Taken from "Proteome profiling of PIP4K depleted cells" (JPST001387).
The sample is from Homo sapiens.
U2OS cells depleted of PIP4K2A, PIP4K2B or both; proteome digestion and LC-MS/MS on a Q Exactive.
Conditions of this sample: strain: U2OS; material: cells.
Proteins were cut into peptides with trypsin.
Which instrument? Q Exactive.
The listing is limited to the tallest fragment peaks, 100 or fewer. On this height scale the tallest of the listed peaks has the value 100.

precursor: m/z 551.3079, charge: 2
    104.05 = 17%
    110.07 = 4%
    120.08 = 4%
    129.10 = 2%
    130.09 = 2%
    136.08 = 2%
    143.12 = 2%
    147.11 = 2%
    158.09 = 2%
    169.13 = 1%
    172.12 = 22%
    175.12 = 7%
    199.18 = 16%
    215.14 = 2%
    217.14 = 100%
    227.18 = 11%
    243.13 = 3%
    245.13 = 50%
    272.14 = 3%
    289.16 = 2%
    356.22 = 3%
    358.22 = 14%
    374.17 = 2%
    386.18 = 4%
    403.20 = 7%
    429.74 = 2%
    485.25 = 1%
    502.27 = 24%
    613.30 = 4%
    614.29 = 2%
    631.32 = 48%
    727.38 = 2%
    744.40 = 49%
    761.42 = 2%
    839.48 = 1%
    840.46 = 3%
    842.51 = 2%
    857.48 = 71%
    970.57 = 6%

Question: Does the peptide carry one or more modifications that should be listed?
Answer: Modifications to report: none.

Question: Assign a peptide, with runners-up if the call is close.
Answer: MILLEVNNR, high

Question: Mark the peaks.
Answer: {"175.12": "y1", "289.16": "y2", "403.20": "y3", "502.27": "y4", "631.32": "y5", "744.40": "y6", "857.48": "y7", "970.57": "y8", "245.13": "b2", "358.22": "b3", "158.09": "y1-NH3", "272.14": "y2-NH3", "386.18": "y3-NH3", "485.25": "y4-NH3", "613.30": "y5-H2O", "614.29": "y5-NH3", "727.38": "y6-NH3", "839.48": "y7-H2O", "840.46": "y7-NH3", "217.14": "a2", "199.18": "internal IL-CO", "215.14": "internal LE-CO", "227.18": "internal IL", "243.13": "internal LE", "356.22": "internal LLE", "104.05": "imm. M"}

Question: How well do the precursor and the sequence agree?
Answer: The deviation from the calculated m/z of 551.3079 is 0.0 ppm.